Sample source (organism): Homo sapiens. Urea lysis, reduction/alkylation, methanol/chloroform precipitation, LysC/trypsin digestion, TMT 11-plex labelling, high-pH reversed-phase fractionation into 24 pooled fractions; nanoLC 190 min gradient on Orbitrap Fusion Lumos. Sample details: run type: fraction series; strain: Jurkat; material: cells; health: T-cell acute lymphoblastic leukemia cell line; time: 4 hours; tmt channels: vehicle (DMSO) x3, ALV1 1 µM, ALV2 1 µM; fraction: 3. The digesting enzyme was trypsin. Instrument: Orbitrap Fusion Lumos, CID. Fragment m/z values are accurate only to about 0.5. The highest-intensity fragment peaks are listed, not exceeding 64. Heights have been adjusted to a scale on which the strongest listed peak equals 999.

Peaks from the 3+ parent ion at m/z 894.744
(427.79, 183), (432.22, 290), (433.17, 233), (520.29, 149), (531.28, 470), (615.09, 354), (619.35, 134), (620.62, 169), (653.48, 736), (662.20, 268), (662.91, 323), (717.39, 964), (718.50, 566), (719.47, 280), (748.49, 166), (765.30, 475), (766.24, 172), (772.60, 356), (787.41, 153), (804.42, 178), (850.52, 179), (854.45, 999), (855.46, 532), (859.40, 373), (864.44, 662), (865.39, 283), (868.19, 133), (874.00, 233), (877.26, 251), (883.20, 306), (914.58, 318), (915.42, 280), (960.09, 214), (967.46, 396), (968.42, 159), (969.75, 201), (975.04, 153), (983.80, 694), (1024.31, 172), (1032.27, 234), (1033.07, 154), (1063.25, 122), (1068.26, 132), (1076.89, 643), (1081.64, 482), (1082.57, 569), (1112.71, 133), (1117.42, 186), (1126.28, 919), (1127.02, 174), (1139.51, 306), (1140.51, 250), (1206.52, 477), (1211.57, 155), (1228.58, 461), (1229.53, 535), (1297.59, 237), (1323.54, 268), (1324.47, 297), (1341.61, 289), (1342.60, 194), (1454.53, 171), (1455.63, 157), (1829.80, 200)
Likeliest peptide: [TMT6plex]-EMC[Carbamidomethyl]DVC[Carbamidomethyl]DTTIFNLHWVC[Carbamidomethyl]PR (almost certain, 99%)
Molecular formula: C112[13C]4H177N30[15N]O34S4 | Calculated mass: 2681.2062 Da | Matched intensity: 60% | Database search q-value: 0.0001 | Protein match: Lysine-specific demethylase 3A (KDM3A, Q9Y4C1) | Residues: 660-678 | Neutral mass: 2681.210 Da
Fragment ions:
432.22: y3
531.28: y4
717.39: y5
854.45: y6
427.79: y6^2+
967.46: y7
1081.64: y8
1228.58: y9
615.09: y9^2+
772.60: y12^2+
765.30: b4
864.44: b5
1024.31: b6
1139.51: b7
1341.61: b9
1454.53: b10
983.80: b14^2+
1076.89: b15^2+
1126.28: b16^2+
1206.52: b17^2+
1211.57: y9-NH3
1323.54: b9-H2O
718.50: y5 13C
766.24: b4 13C
855.46: y6 13C
865.39: b5 13C
968.42: y7 13C
1140.51: b7 13C
1342.60: b9 13C
1455.63: b10 13C